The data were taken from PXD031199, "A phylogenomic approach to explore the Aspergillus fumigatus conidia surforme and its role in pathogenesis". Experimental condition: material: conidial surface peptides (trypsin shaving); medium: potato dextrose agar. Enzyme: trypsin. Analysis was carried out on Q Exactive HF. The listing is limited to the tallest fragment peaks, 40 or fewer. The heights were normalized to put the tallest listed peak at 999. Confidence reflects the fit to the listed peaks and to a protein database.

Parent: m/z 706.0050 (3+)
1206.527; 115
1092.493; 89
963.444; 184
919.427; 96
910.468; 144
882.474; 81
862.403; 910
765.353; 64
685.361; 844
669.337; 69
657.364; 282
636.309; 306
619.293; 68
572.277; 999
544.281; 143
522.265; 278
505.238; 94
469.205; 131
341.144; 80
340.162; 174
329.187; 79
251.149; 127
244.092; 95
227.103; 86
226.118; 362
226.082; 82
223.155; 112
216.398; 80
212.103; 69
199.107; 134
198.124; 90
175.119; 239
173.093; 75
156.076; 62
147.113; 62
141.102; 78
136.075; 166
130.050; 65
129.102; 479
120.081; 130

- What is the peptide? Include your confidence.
  GGRTAEIPQNETPENPYSR
Reliability: very high, 99%

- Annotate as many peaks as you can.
  572.277: b6
862.403: y7
685.361: b7
226.118: internal-PQ
636.309: y5
657.364: a7
522.265: y4
175.119: y1
963.444: y8
340.162: internal-PQN
136.075: immonium Y
910.468: b9
544.281: a6
199.107: internal-TP
469.205: internal-PQNE
1206.527: y10
919.427: b17-NH3++
244.092: internal-NE
505.238: y4-NH3
198.124: internal-PQ-CO
1092.493: y9
227.103: internal-PE
226.082: internal-NE-H2O
882.474: a9
341.144: internal-PEN
173.093: internal-TA
212.103: internal-NP
765.353: y6

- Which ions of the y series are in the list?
  y1, y4, y5, y6, y7, y8, y9 and y10.

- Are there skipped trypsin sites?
  1, namely after R3.